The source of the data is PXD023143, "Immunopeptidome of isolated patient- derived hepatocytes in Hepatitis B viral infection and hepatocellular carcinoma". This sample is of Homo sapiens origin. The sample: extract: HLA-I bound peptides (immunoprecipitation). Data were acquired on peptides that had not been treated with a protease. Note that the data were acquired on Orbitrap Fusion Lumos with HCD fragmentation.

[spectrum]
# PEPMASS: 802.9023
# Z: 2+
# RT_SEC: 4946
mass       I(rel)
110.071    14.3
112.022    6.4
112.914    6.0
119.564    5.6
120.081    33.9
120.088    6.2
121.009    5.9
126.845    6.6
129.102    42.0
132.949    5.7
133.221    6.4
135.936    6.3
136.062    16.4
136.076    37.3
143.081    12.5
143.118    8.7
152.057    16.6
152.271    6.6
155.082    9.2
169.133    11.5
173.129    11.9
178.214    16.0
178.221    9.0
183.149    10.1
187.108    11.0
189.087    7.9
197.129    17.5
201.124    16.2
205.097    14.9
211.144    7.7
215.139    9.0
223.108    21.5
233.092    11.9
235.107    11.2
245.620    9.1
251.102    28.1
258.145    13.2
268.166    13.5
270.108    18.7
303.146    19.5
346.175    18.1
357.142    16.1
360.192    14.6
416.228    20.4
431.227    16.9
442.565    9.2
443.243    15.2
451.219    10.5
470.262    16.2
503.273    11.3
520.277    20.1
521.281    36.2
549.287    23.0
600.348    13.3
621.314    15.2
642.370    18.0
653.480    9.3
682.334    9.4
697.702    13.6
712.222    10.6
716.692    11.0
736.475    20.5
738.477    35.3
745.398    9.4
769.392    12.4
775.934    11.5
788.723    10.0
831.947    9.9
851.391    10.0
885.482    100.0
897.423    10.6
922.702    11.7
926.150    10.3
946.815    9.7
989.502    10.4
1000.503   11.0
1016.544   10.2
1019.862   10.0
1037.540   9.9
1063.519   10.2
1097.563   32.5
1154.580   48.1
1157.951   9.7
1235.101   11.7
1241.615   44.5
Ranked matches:
1. YSLSGPDPSTAILHF: secure, 99%
Modifications: none | Monoisotopic mass: 1603.7882 Da | Error: +1.1 ppm | Bond coverage: 9 of 14 | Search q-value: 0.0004 | Protein: Microsomal glutathione S-transferase 1 (MGST1, P10620) | Residues: 93-107 | Precursor neutral mass: 1603.790 Da
Ions assigned: 110.071 [imm(H)]; 120.081 [imm(F)]; 136.076 [imm(Y)]; 223.108 [a2]; 233.092 [b2-H2O]; 251.102 [b2]; 258.145 [internal-LSG]; 270.108 [internal-GPD]; 303.146 [y2]; 346.175 [b3-H2O]; 357.142 [internal-SGPD]; 416.228 [y3]; 443.243 [y8++]; 451.219 [b4]; 470.262 [internal-PSTAI]; 549.287 [y10++]; 600.348 [y5]; 621.314 [y12++]; 885.482 [y8]; 1000.503 [y9]; 1097.563 [y10]; 1154.580 [y11]; 1241.615 [y12]